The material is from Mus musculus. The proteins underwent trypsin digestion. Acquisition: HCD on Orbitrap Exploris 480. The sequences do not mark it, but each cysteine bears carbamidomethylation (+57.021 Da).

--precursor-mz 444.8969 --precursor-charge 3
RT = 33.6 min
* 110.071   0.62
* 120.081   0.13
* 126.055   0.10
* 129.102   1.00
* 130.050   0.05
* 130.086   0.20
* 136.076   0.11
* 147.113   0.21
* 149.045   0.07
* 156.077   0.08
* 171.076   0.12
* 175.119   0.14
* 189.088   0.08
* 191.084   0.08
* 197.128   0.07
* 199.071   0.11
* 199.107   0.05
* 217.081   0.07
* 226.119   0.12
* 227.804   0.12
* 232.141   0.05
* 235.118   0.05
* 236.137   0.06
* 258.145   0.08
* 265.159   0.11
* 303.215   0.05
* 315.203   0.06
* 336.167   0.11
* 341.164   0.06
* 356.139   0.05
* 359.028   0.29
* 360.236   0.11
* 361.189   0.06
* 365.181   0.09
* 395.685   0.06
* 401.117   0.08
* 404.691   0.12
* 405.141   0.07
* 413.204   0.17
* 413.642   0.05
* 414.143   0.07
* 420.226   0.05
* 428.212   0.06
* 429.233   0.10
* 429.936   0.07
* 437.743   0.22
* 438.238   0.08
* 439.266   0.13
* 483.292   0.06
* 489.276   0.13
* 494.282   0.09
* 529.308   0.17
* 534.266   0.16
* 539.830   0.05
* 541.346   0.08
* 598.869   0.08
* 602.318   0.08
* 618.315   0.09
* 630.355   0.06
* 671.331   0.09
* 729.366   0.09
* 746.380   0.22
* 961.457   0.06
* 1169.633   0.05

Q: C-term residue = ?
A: Lysine, K.

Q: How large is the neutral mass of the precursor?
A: 1331.669 Da, from (m/z − 1.00728) × 3.

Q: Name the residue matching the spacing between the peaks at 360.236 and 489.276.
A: Gap: 129.040 | Match: glutamate (E) | Residue mass: 129.043

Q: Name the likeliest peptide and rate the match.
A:
#1 ESELKQEEGRK (0.99)

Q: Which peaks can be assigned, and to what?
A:
129.102 → y1-H2O
130.086 → y1-NH3
147.113 → y1
189.088 → a2
199.071 → b2-H2O
217.081 → b2
236.137 → y4-H2O++
303.215 → y2
360.236 → y3
365.181 → y6-NH3++
429.233 → y7-NH3++
437.743 → y7++
489.276 → y4
494.282 → y8++
602.318 → y10++
618.315 → y5
746.380 → y6